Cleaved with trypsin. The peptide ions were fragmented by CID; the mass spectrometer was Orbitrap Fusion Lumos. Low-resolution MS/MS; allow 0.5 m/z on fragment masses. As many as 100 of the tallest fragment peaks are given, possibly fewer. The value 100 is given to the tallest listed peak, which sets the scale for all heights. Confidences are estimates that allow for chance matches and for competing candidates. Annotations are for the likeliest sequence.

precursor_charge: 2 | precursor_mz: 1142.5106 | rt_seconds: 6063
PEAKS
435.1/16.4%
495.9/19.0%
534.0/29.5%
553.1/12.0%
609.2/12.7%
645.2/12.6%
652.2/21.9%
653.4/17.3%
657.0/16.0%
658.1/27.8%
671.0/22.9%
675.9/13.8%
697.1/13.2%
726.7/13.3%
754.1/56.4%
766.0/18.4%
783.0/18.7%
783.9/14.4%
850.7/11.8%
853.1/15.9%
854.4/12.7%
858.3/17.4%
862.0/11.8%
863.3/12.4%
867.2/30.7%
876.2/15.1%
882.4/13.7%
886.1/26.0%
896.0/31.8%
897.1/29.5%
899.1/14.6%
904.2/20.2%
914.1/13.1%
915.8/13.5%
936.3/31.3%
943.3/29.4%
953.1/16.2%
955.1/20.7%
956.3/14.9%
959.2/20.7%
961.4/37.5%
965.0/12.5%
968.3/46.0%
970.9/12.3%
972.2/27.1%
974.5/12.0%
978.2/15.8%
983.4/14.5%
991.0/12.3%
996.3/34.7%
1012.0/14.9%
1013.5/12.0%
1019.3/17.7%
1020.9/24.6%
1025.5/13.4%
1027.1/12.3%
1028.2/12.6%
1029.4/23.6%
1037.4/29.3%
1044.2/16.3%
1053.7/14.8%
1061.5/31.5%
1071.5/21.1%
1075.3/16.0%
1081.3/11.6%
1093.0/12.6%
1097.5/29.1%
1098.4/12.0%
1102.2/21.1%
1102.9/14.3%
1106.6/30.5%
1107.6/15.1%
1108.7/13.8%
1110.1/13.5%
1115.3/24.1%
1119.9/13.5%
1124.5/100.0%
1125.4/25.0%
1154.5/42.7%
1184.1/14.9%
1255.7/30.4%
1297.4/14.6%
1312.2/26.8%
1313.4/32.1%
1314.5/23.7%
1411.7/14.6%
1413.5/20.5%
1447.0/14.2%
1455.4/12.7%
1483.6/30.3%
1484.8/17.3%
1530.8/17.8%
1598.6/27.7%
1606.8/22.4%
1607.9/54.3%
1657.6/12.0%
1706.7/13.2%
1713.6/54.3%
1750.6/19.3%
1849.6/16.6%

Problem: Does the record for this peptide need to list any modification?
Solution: The answer is yes: N-ethylmaleimide on C8.

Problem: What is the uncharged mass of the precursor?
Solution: 2283.007 Da, found by subtracting 1.00728 from the m/z and multiplying the difference by 2.

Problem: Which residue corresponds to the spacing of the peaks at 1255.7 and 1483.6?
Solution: Gap: 227.9 | Match: cysteine (C) with N-ethylmaleimide | Residue mass: 228.1

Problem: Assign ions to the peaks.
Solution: y3 +MER at 435.1, y4 +V at 534.0, y5 +Y at 697.1, y6 +G at 754.1, y7 +L at 867.2, y8 +T at 968.3, y9 +E at 1097.5, y10 +G at 1154.5, y11 +T at 1255.7, y12 +C(nem) at 1483.6, y13 +D at 1598.6, y14 +D at 1713.6, y15²⁺ +I at 914.1, y16²⁺ +N at 970.9, b8 at 1029.4, b13 at 1530.8, b15 +GY at 1750.6, b16 +V at 1849.6, y9 iso1 at 1098.4

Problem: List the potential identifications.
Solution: LETNIDDC(nem)TGETLGYVMER 0.99